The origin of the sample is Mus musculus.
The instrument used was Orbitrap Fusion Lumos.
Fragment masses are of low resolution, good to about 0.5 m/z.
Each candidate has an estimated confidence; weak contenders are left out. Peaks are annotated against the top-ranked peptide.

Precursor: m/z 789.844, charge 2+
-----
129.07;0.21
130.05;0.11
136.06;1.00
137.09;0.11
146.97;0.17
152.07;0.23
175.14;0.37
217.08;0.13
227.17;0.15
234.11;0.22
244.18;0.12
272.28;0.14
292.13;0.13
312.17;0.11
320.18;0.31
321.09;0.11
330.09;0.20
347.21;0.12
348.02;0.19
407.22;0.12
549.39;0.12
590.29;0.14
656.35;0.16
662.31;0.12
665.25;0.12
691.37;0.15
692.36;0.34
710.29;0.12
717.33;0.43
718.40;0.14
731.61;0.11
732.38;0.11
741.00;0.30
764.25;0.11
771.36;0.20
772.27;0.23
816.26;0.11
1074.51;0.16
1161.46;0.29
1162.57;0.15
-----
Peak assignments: 175.14 is y1, 320.18 is b3-H3PO4, 330.09 is y3-NH3, 347.21 is y3, 407.22 is b4-H3PO4, 549.39 is y5, 665.25 is b6-H3PO4, 717.33 is y7, 718.40 is y7 isotope, 741.00 is prec-H3PO4++, 764.25 is b7-H3PO4, 816.26 is y8, 1074.51 is y10, 1161.46 is y11, 1162.57 is y11 isotope
Proposed peptides:
  S(+79.97)LHSEEVPASDTAR (90%)
  SLHS(+79.97)EEVPASDTAR (10%)
Same sequence; the site is what is uncertain.
Formula: C61H100N19O28P
Source protein: IQ motif and SEC7 domain-containing protein 1 (Iqsec1, Q8R0S2)
Neutral mass: 1577.673 Da